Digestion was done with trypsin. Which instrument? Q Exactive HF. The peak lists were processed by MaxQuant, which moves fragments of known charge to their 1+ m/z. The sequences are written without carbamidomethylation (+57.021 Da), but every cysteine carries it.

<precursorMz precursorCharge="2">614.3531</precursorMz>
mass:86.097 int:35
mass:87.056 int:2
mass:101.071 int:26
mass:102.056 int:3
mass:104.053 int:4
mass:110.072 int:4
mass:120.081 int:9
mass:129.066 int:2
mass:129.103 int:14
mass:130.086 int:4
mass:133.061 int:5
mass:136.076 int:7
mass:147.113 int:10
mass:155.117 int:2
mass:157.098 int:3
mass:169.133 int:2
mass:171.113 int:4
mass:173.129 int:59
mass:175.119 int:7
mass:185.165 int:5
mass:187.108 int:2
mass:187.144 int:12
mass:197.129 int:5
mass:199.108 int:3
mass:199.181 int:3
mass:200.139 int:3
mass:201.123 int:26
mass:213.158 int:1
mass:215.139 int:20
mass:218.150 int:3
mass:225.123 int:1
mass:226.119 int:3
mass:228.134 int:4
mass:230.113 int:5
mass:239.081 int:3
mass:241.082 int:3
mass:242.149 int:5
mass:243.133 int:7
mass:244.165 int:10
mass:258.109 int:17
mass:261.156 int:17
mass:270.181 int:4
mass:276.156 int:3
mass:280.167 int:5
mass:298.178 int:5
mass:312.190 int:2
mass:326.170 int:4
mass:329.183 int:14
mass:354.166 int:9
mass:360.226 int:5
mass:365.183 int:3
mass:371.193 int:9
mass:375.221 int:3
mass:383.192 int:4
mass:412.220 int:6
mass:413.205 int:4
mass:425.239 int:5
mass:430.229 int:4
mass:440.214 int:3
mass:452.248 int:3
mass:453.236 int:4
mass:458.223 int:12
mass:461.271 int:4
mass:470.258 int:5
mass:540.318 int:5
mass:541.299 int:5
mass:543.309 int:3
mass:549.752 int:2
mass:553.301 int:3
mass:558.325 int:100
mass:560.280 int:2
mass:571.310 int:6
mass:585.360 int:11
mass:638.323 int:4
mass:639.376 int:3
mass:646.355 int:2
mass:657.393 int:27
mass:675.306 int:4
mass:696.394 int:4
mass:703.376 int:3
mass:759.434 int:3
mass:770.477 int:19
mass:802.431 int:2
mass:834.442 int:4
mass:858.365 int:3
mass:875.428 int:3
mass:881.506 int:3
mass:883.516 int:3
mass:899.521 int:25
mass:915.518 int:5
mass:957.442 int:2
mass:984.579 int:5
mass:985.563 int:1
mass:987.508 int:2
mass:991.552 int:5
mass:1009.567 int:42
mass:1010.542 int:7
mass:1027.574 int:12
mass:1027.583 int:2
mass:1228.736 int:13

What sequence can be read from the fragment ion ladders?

Since the precursor at m/z 614.3531 has charge 2+, its neutral mass is 1226.692 Da.

For the y series, read from the C-terminus and start from water plus a proton (19.018):
y1 147.113: +128.095 = K
y2 261.156: +114.043 = N
y3 360.226: +99.070 = V
y4 461.271: +101.045 = T
y5 558.325: +97.054 = P
y6 657.393: +99.068 = V
y7 770.477: +113.084 = L/I
y8 899.521: +129.044 = E
y9 1027.574: +128.053 = Q
Mass difference, last y ion to MH+: 200.12 = a gap consistent with L/I + S, or T + V

b series | from N-terminus | start H+ (1.007):
b2 201.123: +200.116 = a gap consistent with L/I + S, or T + V
b3 329.183: +128.060 = Q
b4 458.223: +129.040 = E
b5 571.310: +113.087 = L/I

Result: <200.116>QELVPTVNK, incomplete where a mass is shown. Leu and Ile weigh the same, so both are written L.

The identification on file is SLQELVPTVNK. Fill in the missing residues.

200.116: SL, 200.116 by calculation
Calculated mass 1226.687 Da; observed 1226.692 Da.

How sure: very high
Fragment annotation: 86.097 = immonium L/I, 87.056 = immonium N, 101.071 = immonium Q, 102.056 = immonium E, 129.103 = y1-H2O+, 130.086 = y1-NH3+, 147.113 = y1+, 169.133 = internal VP-CO, 171.113 = internal PT-CO, 173.129 = a2+, 185.165 = internal LV-CO, 197.129 = internal VP, 199.108 = internal PT, 201.123 = b2+, 213.158 = internal LV, 215.139 = internal EL-CO, 225.123 = internal EL-H2O, 230.113 = internal QE-CO, 242.149 = internal LQ, 243.133 = internal EL, 258.109 = internal QE, 261.156 = y2+, 280.167 = internal VPT-H2O, 298.178 = internal VPT, 329.183 = b3+, 360.226 = y3+, 371.193 = internal LQE, 412.220 = internal PTVN, 430.229 = a4+, 440.214 = b4-H2O+, 458.223 = b4+, 461.271 = y4+, 470.258 = internal QELV, 540.318 = y5-H2O+, 541.299 = y5-NH3+, 553.301 = b5-H2O+, 558.325 = y5+, 571.310 = b5+, 657.393 = y6+, 770.477 = y7+, 881.506 = y8-H2O+, 899.521 = y8+, 1009.567 = y9-H2O+, 1027.574 = y9+